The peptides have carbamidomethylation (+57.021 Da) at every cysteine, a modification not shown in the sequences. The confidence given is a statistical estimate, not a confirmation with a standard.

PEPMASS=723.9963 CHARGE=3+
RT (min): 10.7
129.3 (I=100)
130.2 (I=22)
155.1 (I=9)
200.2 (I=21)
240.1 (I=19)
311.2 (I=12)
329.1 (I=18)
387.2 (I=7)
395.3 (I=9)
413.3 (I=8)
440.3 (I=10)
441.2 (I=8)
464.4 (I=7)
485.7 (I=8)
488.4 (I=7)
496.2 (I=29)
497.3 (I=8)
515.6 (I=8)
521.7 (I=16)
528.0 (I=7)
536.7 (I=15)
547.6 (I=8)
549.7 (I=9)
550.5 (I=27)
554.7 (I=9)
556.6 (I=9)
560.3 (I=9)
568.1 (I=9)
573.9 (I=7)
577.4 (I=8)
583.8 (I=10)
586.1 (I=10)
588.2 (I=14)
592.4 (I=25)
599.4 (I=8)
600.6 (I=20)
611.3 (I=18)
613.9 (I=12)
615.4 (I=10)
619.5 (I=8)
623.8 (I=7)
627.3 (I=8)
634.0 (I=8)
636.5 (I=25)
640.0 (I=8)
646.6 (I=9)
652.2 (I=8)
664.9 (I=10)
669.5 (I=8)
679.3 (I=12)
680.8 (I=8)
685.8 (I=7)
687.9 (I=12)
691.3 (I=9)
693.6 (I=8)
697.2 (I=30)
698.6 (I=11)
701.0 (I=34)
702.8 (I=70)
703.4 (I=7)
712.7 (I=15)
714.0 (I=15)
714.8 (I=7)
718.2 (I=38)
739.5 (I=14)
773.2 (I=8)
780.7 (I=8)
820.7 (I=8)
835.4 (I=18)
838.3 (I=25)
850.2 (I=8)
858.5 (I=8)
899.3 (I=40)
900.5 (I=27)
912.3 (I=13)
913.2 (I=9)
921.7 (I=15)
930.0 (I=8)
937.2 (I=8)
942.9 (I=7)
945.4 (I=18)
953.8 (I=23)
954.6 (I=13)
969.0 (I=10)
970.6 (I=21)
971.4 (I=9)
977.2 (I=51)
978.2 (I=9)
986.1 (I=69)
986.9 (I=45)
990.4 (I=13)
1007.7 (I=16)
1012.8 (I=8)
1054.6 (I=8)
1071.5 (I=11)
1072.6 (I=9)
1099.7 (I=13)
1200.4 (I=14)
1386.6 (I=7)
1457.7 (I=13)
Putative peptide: AKEQEKAGQETACQDTM(ox)TK (0.99)
PTMs: oxidation on M17
Elemental formula: C85H144N26O36S2
Calculated monoisotopic mass: 2168.9678 Da
Precursor error: -0.3 ppm
Matched intensity: 31%
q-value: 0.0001
From protein: Cell envelope biogenesis protein TolA (KEC54_10485, A0A1P8QVN2)
Residues: 92-110
Marked peaks: 200.2 [b2]; 311.2 [b3-H2O]; 329.1 [b3]; 485.7 [b9^2 or y8^2]; 496.2 [y4]; 497.3 [y4 iso1]; 536.7 [y9^2]; 550.5 [b10^2]; 611.3 [y5]; 627.3 [b12-H2O^2]; 636.5 [b12^2]; 664.9 [y11^2]; 693.6 [y12^2]; 718.2 [parent-H2O^3]; 780.7 [b14^2]; 899.3 [y7]; 900.5 [y7 iso1]; 921.7 [y16^2]; 970.6 [b9]; 986.1 [y17^2]; 1012.8 [b18^2]; 1071.5 [y9]; 1072.6 [y9 iso1]; 1099.7 [b10]; 1200.4 [y10]

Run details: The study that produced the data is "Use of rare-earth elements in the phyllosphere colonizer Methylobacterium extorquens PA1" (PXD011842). The sample was obtained from Methylorubrum extorquens PA1. The sample: strain: PA1; material: bacterial cells; setting: in planta (Arabidopsis thaliana phyllosphere). Protease: trypsin. Instrument used: Orbitrap Fusion. Fragmentation used: HCD. Expect fragment mass errors of up to 0.5 m/z.